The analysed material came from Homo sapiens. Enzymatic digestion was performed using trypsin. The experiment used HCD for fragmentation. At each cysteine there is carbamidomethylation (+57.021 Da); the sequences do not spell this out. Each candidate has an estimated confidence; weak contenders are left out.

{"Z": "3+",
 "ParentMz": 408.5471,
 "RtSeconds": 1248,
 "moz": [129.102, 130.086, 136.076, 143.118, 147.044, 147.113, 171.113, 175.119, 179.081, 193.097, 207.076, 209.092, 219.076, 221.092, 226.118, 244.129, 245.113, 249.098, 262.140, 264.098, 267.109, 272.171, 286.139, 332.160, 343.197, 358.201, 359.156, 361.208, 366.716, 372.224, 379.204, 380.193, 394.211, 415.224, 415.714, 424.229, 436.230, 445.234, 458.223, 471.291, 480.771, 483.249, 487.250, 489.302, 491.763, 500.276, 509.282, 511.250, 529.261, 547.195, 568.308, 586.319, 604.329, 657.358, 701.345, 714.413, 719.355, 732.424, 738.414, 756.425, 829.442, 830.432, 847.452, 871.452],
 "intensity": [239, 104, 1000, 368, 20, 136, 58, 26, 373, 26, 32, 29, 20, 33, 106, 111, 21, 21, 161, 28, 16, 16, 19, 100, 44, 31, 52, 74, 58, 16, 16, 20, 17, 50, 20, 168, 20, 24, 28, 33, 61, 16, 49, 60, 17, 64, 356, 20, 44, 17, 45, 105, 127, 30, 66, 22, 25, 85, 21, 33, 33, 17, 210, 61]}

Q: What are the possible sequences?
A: [Carbamyl]-YGIDKDKVDK
Reliability: very strong, 99%
Lower-ranked matches: none in contention

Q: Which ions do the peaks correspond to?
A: [(129.10, "y1-H2O"), (130.09, "y1-NH3"), (136.08, "Y immonium"), (143.12, "internal GI-CO"), (147.11, "y1"), (171.11, "internal GI"), (179.08, "a1"), (207.08, "b1"), (244.13, "y2-H2O"), (245.11, "y2-NH3"), (262.14, "y2"), (264.10, "b2"), (286.14, "internal GID"), (343.20, "y3-H2O"), (358.20, "y6-NH3++"), (359.16, "internal DKD"), (361.21, "y3"), (366.72, "y6++"), (372.22, "internal KDK"), (415.22, "y7-H2O++"), (415.71, "y7-NH3++"), (424.23, "y7++"), (458.22, "internal DKVD"), (471.29, "y4-H2O"), (480.77, "y8++"), (487.25, "internal DKDK"), (489.30, "y4"), (500.28, "y9-H2O++"), (509.28, "y9++"), (586.32, "y5-H2O"), (604.33, "y5"), (714.41, "y6-H2O"), (732.42, "y6"), (829.44, "y7-H2O"), (830.43, "y7-NH3"), (847.45, "y7")]

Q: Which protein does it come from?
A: Src substrate cortactin (CTTN, Q14247), residues 199 to 208.